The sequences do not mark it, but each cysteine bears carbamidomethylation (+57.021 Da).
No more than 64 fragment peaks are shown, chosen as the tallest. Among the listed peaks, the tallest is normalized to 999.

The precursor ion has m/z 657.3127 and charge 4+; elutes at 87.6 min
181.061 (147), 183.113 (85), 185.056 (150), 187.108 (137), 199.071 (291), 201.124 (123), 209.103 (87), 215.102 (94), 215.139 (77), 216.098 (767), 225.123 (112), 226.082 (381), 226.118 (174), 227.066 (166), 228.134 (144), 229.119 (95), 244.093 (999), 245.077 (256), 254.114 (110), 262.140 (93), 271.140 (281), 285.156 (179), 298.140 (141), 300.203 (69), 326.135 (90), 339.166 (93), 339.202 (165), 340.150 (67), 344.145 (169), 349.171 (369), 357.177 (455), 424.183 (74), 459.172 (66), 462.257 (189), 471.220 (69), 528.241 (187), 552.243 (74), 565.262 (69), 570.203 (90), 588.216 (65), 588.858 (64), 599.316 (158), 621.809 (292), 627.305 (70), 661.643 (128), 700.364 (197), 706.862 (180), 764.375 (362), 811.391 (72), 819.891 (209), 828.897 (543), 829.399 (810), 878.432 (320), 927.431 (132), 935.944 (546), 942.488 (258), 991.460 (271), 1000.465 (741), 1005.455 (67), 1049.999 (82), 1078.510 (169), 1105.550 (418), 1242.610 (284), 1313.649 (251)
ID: NELNGVEDVEDVAHYIETHLSDK (99%)
Modifications: none; Chemical formula: C112H172N30O43; Theoretical neutral mass: 2625.2195 Da; Mass error: +0.9 ppm; Backbone bonds with an ion: 20 of 22; Residues the ladder does not order: N1-E2, D22-K23
Ion assignments:
- 262.14: y2+
- 349.17: y3+
- 462.26: y4+
- 599.32: y5+
- 700.36: y6+
- 829.40: y7+
- 942.49: y8+
- 1105.55: y9+
- 1242.61: y10+
- 621.81: y10++
- 1313.65: y11+
- 706.86: y12++
- 764.38: y13++
- 828.90: y14++
- 878.43: y15++
- 935.94: y16++
- 1000.47: y17++
- 1050.00: y18++
- 1078.51: y19++
- 244.09: b2+
- 357.18: b3+
- 471.22: b4+
- 528.24: b5+
- 627.31: b6+
- 811.39: y7-H2O+
- 819.89: y14-H2O++
- 927.43: y16-NH3++
- 991.46: y17-H2O++
- 226.08: b2-H2O+
- 227.07: b2-NH3+
- 339.17: b3-H2O+
- 340.15: b3-NH3+
- 1005.46: b18-H2O++
- 216.10: a2+
- 183.11: int. LS-H2O
- 187.11: int. DV-CO
- 201.12: int. LS
- 209.10: int. AH
- 215.10: int. DV
- 228.13: int. LN
- 229.12: int. VE
- 245.08: int. ED
- 271.14: int. NGV
- 285.16: int. LNG
- 326.14: int. VED-H2O
- 344.15: int. VED
- 459.17: int. DVED

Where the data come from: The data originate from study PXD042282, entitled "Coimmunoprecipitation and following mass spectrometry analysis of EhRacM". Origin (species): Entamoeba histolytica HM-1:IMSS. Sample details: strain: HM-1:IMSS; material: trophozoites; genotype: HA-EhRacM overexpression; treatment: DSP crosslinking; medium: BIS medium; extract: anti-HA co-immunoprecipitation eluate. Digest: trypsin. Tandem mass spectra were obtained on Orbitrap Fusion Lumos.